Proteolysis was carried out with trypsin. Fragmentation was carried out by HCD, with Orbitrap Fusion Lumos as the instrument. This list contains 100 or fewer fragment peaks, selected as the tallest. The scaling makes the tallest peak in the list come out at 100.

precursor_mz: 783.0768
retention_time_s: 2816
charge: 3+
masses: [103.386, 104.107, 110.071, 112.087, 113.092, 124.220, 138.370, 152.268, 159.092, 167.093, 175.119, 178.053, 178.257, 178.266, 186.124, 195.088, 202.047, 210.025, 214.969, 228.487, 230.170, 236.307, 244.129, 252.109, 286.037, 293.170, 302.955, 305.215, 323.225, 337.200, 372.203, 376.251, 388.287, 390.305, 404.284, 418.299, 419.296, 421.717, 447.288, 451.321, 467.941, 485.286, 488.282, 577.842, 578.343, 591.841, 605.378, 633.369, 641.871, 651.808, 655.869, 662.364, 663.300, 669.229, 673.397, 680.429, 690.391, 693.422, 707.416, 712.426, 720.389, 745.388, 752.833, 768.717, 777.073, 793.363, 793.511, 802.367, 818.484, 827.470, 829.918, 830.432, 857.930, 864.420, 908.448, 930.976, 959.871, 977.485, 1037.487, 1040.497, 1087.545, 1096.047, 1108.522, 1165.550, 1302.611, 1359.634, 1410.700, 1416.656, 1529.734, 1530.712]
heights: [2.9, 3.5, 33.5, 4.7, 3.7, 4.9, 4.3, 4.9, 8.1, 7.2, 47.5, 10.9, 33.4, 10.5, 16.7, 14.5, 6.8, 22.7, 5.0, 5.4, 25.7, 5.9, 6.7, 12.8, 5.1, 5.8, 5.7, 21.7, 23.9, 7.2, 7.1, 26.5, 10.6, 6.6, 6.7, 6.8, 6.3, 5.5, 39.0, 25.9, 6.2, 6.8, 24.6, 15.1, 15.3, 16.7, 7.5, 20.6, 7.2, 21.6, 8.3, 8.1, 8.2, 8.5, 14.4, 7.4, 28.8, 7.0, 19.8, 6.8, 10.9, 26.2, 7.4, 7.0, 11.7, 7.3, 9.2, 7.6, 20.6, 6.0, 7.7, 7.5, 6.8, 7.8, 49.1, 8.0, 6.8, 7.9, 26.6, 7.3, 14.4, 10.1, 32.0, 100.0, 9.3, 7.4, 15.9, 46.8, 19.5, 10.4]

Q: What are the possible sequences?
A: AAWGK(+304.21)IGGHGAEYGAEALER
Match confidence: confident

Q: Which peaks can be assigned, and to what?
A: {"imm(H)": 110.071, "imm(R-NH3)": 112.087, "imm(W)": 159.092, "internal GH-CO": 167.093, "y1": 175.119, "internal GH": 195.088, "internal GGH": 252.109, "cleaved tag": 305.215, "y4": 488.282, "b9²⁺": 591.841, "y12²⁺": 651.808, "b11²⁺": 655.869, "b12²⁺": 720.389, "y7": 745.388, "prec-H2O³⁺": 777.073, "b5": 818.484, "b14²⁺": 830.432, "y8": 908.448, "y9": 1037.487, "y10": 1108.522, "y11": 1165.550, "y12": 1302.611, "y13": 1359.634, "y14": 1416.656, "y15": 1529.734}

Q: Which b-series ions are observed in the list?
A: b5, b9, b11, b12 and b14.

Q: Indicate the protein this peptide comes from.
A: Hemoglobin subunit alpha (Hba, P01942), residues 13 to 32 (shared; other genes: 5).